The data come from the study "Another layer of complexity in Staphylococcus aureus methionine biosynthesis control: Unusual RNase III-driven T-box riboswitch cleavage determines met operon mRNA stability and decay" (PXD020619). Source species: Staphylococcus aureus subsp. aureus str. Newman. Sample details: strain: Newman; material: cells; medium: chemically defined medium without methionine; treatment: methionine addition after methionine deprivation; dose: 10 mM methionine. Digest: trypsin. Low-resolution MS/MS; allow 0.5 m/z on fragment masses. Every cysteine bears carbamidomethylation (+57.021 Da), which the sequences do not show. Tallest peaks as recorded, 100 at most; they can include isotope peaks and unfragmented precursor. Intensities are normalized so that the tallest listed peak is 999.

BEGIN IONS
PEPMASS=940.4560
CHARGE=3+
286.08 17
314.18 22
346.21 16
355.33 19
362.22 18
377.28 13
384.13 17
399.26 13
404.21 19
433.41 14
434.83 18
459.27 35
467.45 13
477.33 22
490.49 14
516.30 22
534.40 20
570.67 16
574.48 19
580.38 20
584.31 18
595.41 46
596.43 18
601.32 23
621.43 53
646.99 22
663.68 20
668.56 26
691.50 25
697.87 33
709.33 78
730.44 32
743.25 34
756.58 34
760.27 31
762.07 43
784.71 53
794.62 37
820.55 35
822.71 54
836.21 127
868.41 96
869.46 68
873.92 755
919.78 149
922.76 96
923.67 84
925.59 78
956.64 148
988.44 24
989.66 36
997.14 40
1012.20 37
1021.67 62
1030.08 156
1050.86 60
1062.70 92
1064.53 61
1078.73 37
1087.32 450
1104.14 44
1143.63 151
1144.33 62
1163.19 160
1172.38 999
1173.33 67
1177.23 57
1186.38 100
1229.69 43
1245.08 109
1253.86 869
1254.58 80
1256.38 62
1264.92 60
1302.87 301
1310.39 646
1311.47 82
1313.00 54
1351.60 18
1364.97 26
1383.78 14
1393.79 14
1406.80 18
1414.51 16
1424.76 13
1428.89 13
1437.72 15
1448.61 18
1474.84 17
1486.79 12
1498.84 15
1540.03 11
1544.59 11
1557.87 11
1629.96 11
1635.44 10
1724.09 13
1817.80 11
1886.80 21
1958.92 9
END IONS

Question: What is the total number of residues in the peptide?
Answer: Peptide length = 25 residues.

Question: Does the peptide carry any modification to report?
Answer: No.

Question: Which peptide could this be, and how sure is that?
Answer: TVLYGLNFSEEDFNKPINDFSGGQK
Reliability: 0.99
Other candidates: nothing close

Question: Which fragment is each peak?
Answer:
477.33	b4
516.30	b5-H2O
534.40	b5
836.21	y22³⁺
873.92	y23³⁺
919.78	b16-NH3²⁺
956.64	y17²⁺
1030.08	y18²⁺
1062.70	y10
1087.32	y19²⁺
1143.63	y20²⁺
1163.19	y21-H2O²⁺
1172.38	y21²⁺ or b20²⁺
1253.86	y22²⁺
1310.39	y23²⁺

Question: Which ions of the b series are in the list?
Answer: b4 and b5.